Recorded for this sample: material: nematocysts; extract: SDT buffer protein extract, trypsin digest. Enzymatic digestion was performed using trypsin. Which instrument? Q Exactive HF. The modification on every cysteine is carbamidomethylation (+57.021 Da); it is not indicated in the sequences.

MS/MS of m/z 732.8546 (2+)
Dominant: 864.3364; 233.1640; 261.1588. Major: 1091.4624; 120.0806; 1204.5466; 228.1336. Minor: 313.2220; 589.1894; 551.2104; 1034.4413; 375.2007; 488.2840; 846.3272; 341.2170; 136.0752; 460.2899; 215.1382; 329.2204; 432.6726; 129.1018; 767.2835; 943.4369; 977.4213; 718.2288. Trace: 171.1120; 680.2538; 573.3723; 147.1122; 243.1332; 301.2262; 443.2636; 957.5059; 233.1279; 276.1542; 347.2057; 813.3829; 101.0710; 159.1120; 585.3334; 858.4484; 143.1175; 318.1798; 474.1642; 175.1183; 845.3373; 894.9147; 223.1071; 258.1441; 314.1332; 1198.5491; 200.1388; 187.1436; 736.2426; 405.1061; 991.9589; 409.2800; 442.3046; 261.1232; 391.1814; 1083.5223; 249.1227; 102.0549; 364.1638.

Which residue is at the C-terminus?
K (lysine).

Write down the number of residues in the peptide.
Its length is 13 residues.

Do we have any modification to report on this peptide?
None to report.

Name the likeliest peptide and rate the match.
LFIGGLPSECDEK
Probability: 99%

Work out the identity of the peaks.
imm. E = 102.0549; imm. F = 120.0806; y1-H2O = 129.1018; internal IG-CO = 143.1175; y1 = 147.1122; internal IG = 171.1120; internal IGG = 228.1336; a2 = 233.1640; y2-H2O = 258.1441; b2 = 261.1588; y2 = 276.1542; internal PSE = 314.1332; internal FIG = 318.1798; internal IGGL = 341.2170; internal FIGG = 375.2007; y3 = 391.1814; internal ECD = 405.1061; y7²⁺ = 432.6726; a5 = 460.2899; internal PSEC = 474.1642; b5 = 488.2840; y4 = 551.2104; internal PSECD = 589.1894; y5 = 680.2538; internal PSECDE = 718.2288; y6 = 767.2835; y7-H2O = 846.3272; y7 = 864.3364; y8 = 977.4213; y9 = 1034.4413; y10 = 1091.4624; y11 = 1204.5466

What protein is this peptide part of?
RNA-binding motif protein, X chromosome-like (LOC116299044, A0A6P8I4P2, Actinia tenebrosa), residues 9 to 21.

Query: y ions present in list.
y1, y2, y3, y4, y5, y6, y7, y8, y9, y10 and y11.

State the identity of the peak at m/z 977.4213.
m/z 977.4213 is identified as y8, representing the last 8 residues (LPSECDEK), charge 1+.